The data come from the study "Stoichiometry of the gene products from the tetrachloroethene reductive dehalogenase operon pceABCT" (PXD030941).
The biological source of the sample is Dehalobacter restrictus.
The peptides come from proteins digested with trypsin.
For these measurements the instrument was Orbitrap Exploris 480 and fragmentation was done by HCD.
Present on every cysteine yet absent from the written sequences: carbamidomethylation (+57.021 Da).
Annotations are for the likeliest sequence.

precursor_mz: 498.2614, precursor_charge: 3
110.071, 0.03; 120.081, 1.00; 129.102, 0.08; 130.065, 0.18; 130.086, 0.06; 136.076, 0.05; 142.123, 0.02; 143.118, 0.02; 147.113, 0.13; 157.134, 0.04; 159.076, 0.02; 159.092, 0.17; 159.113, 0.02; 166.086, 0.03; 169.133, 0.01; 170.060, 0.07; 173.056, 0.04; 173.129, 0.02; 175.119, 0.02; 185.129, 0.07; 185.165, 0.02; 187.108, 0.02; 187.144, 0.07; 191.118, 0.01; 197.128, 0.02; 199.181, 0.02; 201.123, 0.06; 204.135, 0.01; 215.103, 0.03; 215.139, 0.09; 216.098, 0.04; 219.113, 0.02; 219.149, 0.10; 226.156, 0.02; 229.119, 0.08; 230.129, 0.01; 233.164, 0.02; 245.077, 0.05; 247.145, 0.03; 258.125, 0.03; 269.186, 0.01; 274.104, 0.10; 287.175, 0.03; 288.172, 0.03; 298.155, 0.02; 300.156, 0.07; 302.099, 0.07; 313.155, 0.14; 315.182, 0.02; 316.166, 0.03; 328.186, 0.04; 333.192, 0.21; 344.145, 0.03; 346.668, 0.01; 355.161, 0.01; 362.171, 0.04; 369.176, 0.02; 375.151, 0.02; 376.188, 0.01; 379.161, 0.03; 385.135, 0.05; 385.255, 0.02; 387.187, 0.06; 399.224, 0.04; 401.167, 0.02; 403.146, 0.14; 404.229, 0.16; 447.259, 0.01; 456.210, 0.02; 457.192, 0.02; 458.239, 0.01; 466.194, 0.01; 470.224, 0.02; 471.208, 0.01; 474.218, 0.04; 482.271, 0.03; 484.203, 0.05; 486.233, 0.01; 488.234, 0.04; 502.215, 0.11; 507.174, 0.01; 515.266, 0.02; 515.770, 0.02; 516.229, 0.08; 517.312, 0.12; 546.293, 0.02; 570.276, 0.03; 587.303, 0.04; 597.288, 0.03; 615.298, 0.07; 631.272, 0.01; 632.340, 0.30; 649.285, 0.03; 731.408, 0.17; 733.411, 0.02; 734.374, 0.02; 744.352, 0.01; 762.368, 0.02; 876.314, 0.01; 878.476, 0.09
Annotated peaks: 147.113 is y1 +K, 333.192 is y2 +W, 404.229 is y3 +A, 517.312 is y4 +I, 632.340 is y5 +D, 731.408 is y6 +V, 878.476 is y7 +F, 215.139 is b2 +IT, 387.187 is b4 +GD, 516.229 is b5 +E, 615.298 is b6 +V, 762.368 is b7 +F, 129.102 is y1-18, 130.086 is y1-17, 315.182 is y2-18, 316.166 is y2-17, 197.128 is b2-18, 369.176 is b4-18, 597.288 is b6-18, 744.352 is b7-18, 187.144 is a2, 488.234 is a5, 587.303 is a6, 734.374 is a7, 157.134 is internal IA-28, 159.076 is internal TG, 173.056 is internal GD, 185.129 is internal IA, 187.108 is internal VD-28, 201.123 is internal EV-28, 215.103 is internal VD, 219.149 is internal VF-28, 229.119 is internal EV, 230.129 is internal AW-28, 245.077 is internal DE, 247.145 is internal VF, 258.125 is internal AW, 274.104 is internal TGD, 300.156 is internal DIA, 302.099 is internal GDE, 328.186 is internal VDI, 344.145 is internal DEV, 362.171 is internal FVD, 376.188 is internal EVF, 399.224 is internal VDIA, 401.167 is internal GDEV, 403.146 is internal TGDE, 486.233 is internal DIAW, 120.081 is Imm-F, 159.092 is Imm-W
Call: ITGDEVFVDIAWK
Reliability: 99%
Mods: none
Molecular formula: C70H105N15O21
Bond coverage: 10 of 12
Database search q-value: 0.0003
Protein's organism: Dehalobacter restrictus
Precursor neutral mass: 1491.762 Da